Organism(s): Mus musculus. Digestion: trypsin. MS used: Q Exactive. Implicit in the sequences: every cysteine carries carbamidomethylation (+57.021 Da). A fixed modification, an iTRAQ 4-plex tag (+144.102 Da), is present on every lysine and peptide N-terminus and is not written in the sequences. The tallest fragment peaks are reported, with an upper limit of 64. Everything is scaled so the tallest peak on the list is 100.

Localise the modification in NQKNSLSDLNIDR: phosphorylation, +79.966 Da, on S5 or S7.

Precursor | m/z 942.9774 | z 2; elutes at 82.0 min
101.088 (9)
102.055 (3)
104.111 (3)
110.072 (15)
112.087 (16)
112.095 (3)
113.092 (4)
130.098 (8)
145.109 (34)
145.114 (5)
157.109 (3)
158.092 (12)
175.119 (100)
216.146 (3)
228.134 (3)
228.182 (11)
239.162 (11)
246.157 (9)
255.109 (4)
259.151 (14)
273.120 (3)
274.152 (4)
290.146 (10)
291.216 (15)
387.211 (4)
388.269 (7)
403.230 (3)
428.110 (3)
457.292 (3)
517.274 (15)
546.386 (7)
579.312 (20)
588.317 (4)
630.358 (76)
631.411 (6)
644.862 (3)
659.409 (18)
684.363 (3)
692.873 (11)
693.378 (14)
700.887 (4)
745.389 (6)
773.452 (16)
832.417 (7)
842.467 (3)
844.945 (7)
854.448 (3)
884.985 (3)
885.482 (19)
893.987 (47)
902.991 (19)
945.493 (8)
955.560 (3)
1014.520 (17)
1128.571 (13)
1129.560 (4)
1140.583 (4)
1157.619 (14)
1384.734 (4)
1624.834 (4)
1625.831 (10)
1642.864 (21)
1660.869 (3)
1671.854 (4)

S5 is the site: NQKNS(+79.97)LSDLNIDR. S5, not S7, is consistent with y7 at 832.417 and y8 at 945.493.

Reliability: 0.99
Peaks accounted for:
imm(R-NH3) 112.087
imm(R-NH3) isotope 113.092
cleaved tag 145.109
y1-H2O 157.109
y1-NH3 158.092
y1 175.119
internal-LN 228.134
b1 259.151
y2-NH3 273.120
y2 290.146
b2 387.211
y3 403.230
y4 517.274
b8-H3PO4++ 579.312
y5 630.358
a3 631.411
b3 659.409
b10-H3PO4++ 692.873
b10-H3PO4++ isotope 693.378
y11-H3PO4++ 700.887
y6 745.389
b4 773.452
y7 832.417
b5-H3PO4 842.467
precursor-H3PO4++ 893.987
y8 945.493
b6-H3PO4 955.560
y9-H3PO4 1014.520
y10-H3PO4 1128.571
b8-H3PO4 1157.619
b10-H3PO4 1384.734